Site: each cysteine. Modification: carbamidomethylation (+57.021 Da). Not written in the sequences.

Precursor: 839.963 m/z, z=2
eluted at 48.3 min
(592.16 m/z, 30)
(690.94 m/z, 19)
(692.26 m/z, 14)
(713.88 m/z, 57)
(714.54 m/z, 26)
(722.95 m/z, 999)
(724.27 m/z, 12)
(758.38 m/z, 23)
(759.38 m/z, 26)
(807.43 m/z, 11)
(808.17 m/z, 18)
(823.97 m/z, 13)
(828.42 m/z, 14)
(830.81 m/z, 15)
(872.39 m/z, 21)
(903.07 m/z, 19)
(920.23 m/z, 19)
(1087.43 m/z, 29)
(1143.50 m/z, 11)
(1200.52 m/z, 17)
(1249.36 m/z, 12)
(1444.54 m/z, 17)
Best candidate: YAPM[+15.9949]LNTLSLEGLLK
Estimated confidence: 0.99
Molecular formula: C76H127N17O23S | Calculated mass: 1677.9011 Da | Backbone bonds with an ion: 5 of 14 | Organism: Akkermansia muciniphila | Measured neutral mass: 1677.911 Da
Marked peaks: 722.95 (y13^2) | 713.88 (y13-H2O^2) | 592.16 (b5) | 1087.43 (y10) | 759.38 (y7) | 758.38 (y14^2) | 872.39 (y8) | 920.23 (b8)

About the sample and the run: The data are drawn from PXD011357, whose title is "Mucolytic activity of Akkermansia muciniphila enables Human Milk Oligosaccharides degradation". Sampled organism(s): Akkermansia muciniphila ATCC BAA-835. Cell pellets lysed in SDS/DTT buffer by sonication; 40 µg protein run on a Bis-Tris gel, each lane cut into 3 slices, in-gel trypsin digestion; nLC-MS/MS on LTQ-Orbitrap XL, MaxQuant label-free quantification. The peptides come from proteins digested with trypsin. Fragment ions were generated by CID. Expect fragment mass errors of up to 0.5 m/z.